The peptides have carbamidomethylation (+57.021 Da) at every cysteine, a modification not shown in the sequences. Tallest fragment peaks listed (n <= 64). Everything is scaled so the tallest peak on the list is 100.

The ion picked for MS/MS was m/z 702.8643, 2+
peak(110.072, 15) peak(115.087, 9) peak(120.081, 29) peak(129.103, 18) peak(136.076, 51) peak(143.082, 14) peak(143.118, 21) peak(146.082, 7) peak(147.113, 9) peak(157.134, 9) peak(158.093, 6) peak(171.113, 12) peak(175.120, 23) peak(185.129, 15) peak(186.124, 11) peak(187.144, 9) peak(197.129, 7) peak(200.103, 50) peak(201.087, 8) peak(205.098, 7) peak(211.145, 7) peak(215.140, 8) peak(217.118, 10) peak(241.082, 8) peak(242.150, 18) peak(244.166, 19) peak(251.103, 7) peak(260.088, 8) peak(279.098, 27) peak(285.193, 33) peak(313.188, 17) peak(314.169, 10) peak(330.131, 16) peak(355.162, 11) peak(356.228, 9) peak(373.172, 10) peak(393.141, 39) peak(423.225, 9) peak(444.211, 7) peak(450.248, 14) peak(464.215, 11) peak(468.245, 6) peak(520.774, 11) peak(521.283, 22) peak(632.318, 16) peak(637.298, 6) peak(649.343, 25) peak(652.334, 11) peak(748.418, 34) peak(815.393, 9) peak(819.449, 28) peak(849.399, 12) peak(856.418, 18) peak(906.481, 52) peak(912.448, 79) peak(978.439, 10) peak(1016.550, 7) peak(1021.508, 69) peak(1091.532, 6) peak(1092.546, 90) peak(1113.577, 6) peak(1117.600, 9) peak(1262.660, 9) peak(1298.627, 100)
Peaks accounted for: 175.12 y1 | 450.25 y4 | 521.28 y5 | 649.34 y6 | 748.42 y7 | 819.45 y8 | 906.48 y9 | 1021.51 y10 | 1092.55 y11 | 1262.66 y13 | 143.08 b2 | 200.10 b3 | 313.19 b4 | 158.09 y1-NH3 | 632.32 y6-NH3 | 115.09 a2 | 285.19 a4 | 143.12 internal GL-CO | 157.13 internal LA-CO | 171.11 internal GL | 185.13 internal LA | 242.15 internal AGL | 373.17 internal DSAV | 120.08 immonium F
Putative peptide: AAGLADSAVQAGAFR, probability 99%
PTMs: none; Precursor error: -1.2 ppm; Matched intensity: 50%; Protein: Alanine--tRNA ligase (alaS1, A0ABY3Z1U4); Location: 768-782; Organism: Streptomyces rimosus; Observed mass: 1403.714 Da; Order not fixed by the main ion series: G12-F14

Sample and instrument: Sample from Streptomyces rimosus subsp. rimosus. Recorded for this sample: material: cells. Digested with trypsin. The spectra were recorded on Q Exactive HF. Multiply charged fragments may be listed at their singly charged m/z, since the data were charge-deconvoluted.